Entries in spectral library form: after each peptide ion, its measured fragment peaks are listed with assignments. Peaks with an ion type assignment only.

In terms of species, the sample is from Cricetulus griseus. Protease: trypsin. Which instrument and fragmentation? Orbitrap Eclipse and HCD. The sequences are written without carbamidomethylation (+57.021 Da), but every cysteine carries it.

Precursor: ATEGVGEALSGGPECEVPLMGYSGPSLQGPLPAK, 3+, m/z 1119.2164
183.149(360) internal PL-CO
211.144(567) internal PL
227.103(115) internal PE
290.081(148) internal EC
315.203(725) y3+
326.171(120) internal EVP
341.146(111) b4-H2O+
342.186(117) internal PLM
399.207(175) internal PLMG
458.226(189) b5+
504.299(135) y10++
525.340(116) y5+
562.272(116) internal PLMGY
582.363(563) y6+
615.246(127) internal PECEV
644.291(212) b7+
649.305(126) internal PLMGYS
693.396(179) y7-NH3+
697.316(161) b8-H2O+
710.424(222) y7+
715.329(187) b8+
810.401(198) b9-H2O+
823.510(167) y8+
828.412(238) b9+
856.958(748) y17++
897.432(126) b10-H2O+
915.447(178) b10+
1007.591(724) y10+
1029.490(176) b12+
1064.613(852) y11+
1151.645(941) y12+
1314.710(196) y13+
1371.730(956) y14+
1502.768(444) y15+
1544.658(217) b16+
1625.724(189) b17-H2O+
1643.725(585) b17+
1712.909(1000) y17+
Chance of being right: 99%

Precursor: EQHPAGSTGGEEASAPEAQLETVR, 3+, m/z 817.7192
175.119(38) y1+
187.071(29) internal GE
199.108(31) internal PE-CO
227.103(56) internal PE
241.082(17) b2-NH3+
244.093(19) internal GGE
259.092(25) internal EE
298.140(33) internal APE
373.136(17) internal GGEE
375.236(41) y3+
377.158(17) b3-H2O+
395.168(45) b3+
426.199(20) internal PEAQ
504.278(46) y4+
517.221(22) b11-H2O++
521.781(342) y9++
526.227(64) b11++
557.300(37) y10++
581.743(36) b12-H2O++
590.748(78) b12++
617.260(22) b13-H2O++
617.363(66) y5+
626.266(51) b13++
660.776(82) b14-H2O++
669.782(22) b14++
689.299(19) b7-H2O+
696.295(19) b15-H2O++
745.421(58) y6+
790.349(25) b8-H2O+
808.361(16) b8+
847.370(26) b9-H2O+
865.382(23) b9+
904.391(27) b10-H2O+
922.402(44) b10+
945.500(67) y8+
1025.535(17) y9-NH3+
1033.434(49) b11-H2O+
1042.553(1000) y9+
1051.444(95) b11+
1113.591(103) y10+
1180.487(37) b12+
1200.622(129) y11+
1251.525(29) b13+
1271.660(32) y12+
1320.547(28) b14-H2O+
1338.556(26) b14+
1381.595(18) a15+
1391.582(52) b15-H2O+
1409.593(90) b15+
Chance of being right: 99%